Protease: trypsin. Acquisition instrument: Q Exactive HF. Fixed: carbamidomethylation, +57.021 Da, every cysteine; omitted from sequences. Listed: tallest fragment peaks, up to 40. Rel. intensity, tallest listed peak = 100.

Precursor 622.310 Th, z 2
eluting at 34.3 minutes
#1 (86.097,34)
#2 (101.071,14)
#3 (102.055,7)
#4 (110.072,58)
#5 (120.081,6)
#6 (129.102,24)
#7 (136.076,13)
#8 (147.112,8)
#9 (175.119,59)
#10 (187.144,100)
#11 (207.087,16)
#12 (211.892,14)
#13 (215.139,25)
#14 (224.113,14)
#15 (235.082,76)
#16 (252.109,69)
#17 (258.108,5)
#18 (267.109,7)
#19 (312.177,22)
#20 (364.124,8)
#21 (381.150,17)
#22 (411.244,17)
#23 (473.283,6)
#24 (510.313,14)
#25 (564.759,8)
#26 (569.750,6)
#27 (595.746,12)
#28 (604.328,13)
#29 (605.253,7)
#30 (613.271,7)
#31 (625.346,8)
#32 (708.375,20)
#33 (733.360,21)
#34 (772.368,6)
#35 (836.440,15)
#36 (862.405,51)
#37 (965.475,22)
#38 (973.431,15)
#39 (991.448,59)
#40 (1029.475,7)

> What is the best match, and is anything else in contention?
TLEQM(ox)DVVHR - 0.99

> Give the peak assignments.
Imm-L/I 86.097, Imm-Q 101.071, Imm-E 102.055, Imm-H 110.072, y1 175.119, a2 187.144, b2 215.139, y2 312.177, y3 411.244, y4 510.313, y5 625.346, y6-CH4SO 708.375, y6 772.368, y7-CH4SO 836.440, y8-CH4SO 965.475, y8 1029.475

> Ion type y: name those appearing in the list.
y1, y2, y3, y4, y5, y6 and y8.

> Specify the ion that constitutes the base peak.
The signal at m/z 187.144 corresponds to a2, namely the first 2 residues (TL), charge 1+, minus CO.

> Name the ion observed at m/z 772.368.
m/z: 772.368 | Ion: y6 | Description: the last 6 residues (MDVVHR), charge 1+